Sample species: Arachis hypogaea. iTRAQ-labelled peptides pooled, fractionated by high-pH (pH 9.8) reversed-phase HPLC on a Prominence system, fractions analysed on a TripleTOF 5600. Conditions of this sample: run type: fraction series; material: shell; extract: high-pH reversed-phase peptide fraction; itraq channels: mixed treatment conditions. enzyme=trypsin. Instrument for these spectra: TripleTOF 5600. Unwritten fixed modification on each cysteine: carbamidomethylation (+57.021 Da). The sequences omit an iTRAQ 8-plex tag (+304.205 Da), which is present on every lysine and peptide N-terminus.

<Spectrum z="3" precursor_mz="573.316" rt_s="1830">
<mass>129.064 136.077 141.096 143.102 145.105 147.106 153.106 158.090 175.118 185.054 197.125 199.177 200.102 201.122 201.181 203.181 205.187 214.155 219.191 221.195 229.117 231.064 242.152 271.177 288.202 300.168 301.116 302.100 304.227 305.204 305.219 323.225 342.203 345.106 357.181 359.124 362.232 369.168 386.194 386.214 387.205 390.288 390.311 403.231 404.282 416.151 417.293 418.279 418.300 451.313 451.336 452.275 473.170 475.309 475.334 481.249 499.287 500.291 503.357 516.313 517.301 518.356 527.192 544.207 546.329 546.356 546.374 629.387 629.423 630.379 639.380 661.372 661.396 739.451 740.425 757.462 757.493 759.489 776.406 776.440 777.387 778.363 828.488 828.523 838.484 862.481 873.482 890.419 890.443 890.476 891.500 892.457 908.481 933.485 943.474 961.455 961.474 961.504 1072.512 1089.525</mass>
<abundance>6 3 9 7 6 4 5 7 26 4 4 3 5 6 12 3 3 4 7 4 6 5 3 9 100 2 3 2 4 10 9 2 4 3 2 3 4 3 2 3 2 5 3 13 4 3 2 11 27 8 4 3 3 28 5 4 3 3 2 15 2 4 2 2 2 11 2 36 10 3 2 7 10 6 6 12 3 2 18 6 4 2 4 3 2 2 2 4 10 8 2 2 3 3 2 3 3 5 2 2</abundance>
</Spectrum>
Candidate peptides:
  LGADDNAQLLDIR (0.99)
Modified residues: only the fixed ones; Calculated monoisotopic mass: 1716.9313 Da; Share of listed intensity explained: 57%; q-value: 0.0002
Ions assigned:
m/z 175.118: y1
m/z 288.202: y2
m/z 403.231: y3
m/z 516.313: y4
m/z 629.387: y5
m/z 757.462: y6
m/z 828.488: y7
m/z 418.300: b1
m/z 475.309: b2
m/z 546.356: b3
m/z 661.372: b4
m/z 776.406: b5
m/z 890.443: b6
m/z 961.504: b7
m/z 158.090: y1-NH3
m/z 271.177: y2-NH3
m/z 499.287: y4-NH3
m/z 739.451: y6-H2O
m/z 740.425: y6-NH3
m/z 943.474: b7-H2O
m/z 1072.512: b8-NH3
m/z 518.356: a3
m/z 933.485: a7
m/z 129.064: int. GA
m/z 200.102: int. AQ
m/z 201.122: int. LD-CO
m/z 229.117: int. LD
m/z 342.203: int. LLD